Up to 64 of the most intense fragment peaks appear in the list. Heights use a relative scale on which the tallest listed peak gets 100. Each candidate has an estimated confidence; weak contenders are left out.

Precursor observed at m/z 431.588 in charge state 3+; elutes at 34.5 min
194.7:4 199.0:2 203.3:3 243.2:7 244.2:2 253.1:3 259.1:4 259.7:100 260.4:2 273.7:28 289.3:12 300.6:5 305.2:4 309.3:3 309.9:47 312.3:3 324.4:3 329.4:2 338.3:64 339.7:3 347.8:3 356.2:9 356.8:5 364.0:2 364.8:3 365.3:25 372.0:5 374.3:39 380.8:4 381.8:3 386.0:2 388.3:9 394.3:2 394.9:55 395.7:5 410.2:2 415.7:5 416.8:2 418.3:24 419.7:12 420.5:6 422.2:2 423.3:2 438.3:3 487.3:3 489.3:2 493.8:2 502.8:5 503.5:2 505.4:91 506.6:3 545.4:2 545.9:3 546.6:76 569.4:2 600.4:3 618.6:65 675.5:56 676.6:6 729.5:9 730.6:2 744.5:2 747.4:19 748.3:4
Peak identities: 273.7 -> b2^2, 289.3 -> y2, 309.9 -> y5^2, 338.3 -> b3^2, 365.3 -> y6-H2O^2, 374.3 -> y6^2, 394.9 -> b4^2, 418.3 -> y3, 438.3 -> b5^2, 505.4 -> y4, 618.6 -> y5, 675.5 -> b3, 676.6 -> b3 M+1, 729.5 -> y6-H2O, 730.6 -> y6-H2O M+1, 747.4 -> y6, 748.3 -> y6 M+1
Proposed sequence: K(tmtpro)LELSENR
How sure: 85%
PTMs: a TMTpro tag on K1
Calculated monoisotopic mass: 1291.7421 Da
Observed mass: 1291.742 Da
Residues whose order the peaks leave open: K1-L2, N7-R8

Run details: The sample comes from Mus musculus. The sample: material: retina; mixed conditions: nine mouse strains at 4, 12 and 18 months, both sexes, plus pooled carrier channel. Cleavage enzyme: trypsin. MS2 spectra: CID, acquired on Orbitrap Eclipse. Expect fragment mass errors of up to 0.5 m/z.